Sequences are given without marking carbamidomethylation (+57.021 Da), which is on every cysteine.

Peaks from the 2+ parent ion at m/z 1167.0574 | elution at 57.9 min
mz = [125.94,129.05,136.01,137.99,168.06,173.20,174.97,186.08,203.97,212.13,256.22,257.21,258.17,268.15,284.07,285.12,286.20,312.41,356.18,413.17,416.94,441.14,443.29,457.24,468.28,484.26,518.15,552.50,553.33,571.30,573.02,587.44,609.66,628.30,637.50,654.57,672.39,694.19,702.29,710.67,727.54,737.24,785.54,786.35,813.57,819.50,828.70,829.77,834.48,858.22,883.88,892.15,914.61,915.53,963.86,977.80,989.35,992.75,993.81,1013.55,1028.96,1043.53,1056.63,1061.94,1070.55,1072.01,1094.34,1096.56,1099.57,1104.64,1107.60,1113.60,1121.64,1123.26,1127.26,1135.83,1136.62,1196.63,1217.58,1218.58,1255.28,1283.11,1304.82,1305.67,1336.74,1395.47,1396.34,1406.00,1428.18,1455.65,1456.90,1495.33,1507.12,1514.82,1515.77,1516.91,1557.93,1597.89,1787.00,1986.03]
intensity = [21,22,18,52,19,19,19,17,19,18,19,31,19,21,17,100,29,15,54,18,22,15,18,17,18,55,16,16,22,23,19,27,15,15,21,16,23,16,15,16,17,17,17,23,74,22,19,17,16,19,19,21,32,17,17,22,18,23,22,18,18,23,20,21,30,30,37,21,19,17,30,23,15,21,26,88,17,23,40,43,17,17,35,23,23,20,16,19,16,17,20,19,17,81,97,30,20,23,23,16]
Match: FHAGASTM(+15.99)PLSFGVTPYGYASR, secure
Precursor mass error: +2.4 ppm
From protein: Myomesin-1 (MYOM1, P52179)
Protein positions: 381-402
Observed mass: 2332.100 Da
Peak labels:
136.01 → Imm-Y
257.21 → a2
285.12 → b2
356.18 → b3
413.17 → b4
484.26 → b5
553.33 → y5
571.30 → b6
672.39 → b7
813.57 → y7
819.50 → b8
914.61 → y8
915.53 → y8 isotope
1013.55 → y9
1070.55 → y10
1217.58 → y11
1304.82 → y12
1305.67 → y12 isotope
1514.82 → y14

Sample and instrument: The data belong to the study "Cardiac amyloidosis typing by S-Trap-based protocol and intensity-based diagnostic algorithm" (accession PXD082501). The sample originates from Homo sapiens. Congo-red-stained endomyocardial biopsy sections; amyloid-rich areas laser-capture microdissected; S-Trap trypsin digestion; label-free nanoLC-MS/MS on Orbitrap Fusion. Sample conditions: material: endomyocardial biopsy, amyloid-rich microdissected area; clinical group: cardiac amyloidosis; extract: S-Trap tryptic digest. Proteolytic enzyme: trypsin. Acquisition: HCD on Orbitrap Fusion. MS2 resolution: low (0.5 m/z tolerance).